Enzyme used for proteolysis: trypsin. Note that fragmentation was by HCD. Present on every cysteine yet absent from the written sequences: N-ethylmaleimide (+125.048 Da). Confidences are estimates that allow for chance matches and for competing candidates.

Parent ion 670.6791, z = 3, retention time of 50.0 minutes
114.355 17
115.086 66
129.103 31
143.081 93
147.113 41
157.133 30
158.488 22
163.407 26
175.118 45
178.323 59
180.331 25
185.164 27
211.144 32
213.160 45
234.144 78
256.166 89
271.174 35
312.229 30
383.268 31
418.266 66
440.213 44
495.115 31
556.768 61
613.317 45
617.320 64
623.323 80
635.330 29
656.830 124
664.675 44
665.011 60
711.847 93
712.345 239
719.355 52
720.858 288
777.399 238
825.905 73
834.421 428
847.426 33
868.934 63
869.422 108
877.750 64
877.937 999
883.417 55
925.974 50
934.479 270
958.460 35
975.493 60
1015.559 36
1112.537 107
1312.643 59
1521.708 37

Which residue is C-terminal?
K, that is, lysine.

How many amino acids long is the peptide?
19 residues.

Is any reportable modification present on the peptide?
Negative.

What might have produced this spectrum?
AALSNLQSLHQQGEDALSK
Certainty: 99%

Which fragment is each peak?
115.086: a2
129.103: y1-H2O
143.081: b2
147.113: y1
234.144: y2
256.166: b3
418.266: y4
440.213: b5-NH3
556.768: y10^2
613.317: y11^2
623.323: y17^3
656.830: y12^2
664.675: parent-H2O^3
665.011: parent-NH3^3
711.847: y13-H2O^2
712.345: y13-NH3^2
719.355: y7
720.858: y13^2
777.399: y14^2
825.905: y15-NH3^2
834.421: y15^2
847.426: y8
868.934: y16-H2O^2
869.422: y16-NH3^2
877.937: y16^2
925.974: y17-NH3^2
934.479: y17^2
958.460: y9-NH3
1112.537: y10
1312.643: y12